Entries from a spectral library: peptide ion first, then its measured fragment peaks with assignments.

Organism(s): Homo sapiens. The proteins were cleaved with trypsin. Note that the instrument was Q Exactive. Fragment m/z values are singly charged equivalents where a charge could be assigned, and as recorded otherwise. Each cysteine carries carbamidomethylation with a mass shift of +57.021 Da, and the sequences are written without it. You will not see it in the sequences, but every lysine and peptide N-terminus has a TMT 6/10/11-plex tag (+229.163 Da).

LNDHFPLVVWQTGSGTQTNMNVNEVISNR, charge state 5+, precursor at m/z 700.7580
{110.071, 655}(immonium H) {120.081, 793}(immonium F) {159.091, 2311}(immonium W) {175.119, 785}(y1) {183.149, 636}(PL-CO internal) {211.144, 1387}(PL internal) {216.098, 554}(TN internal) {244.092, 323}(NE internal)
{298.118, 523} {310.212, 1396}(PLV internal) {343.161, 491}(VNE internal) {359.166, 370}(y3-NH3) {376.193, 2063}(y3) {409.280, 411}(PLVV internal) {489.277, 3642}(y4) {572.323, 2900}(b3)
{588.346, 2844}(y5) {681.387, 2081}(a4) {709.381, 6240}(b4) {717.387, 1203}(y6) {814.407, 456}(y7-NH3) {828.456, 1388}(a5) {831.430, 4194}(y7) {856.450, 9999}(b5)
{930.496, 882}(y8) {953.502, 2093}(b6) {1027.514, 459}(y9-NH3) {1038.590, 1396}(a7) {1044.541, 1597}(y9) {1066.587, 8188}(b7) {1137.659, 1946}(a8) {1165.655, 7431}(b8)
{1175.578, 622}(y10) {1236.729, 382}(a9) {1264.722, 5092}(b9) {1289.621, 642}(y11) {1390.666, 532}(y12) {1400.780, 1389} {1406.814, 627} {1578.860, 326}(b11)
Estimated confidence: 99%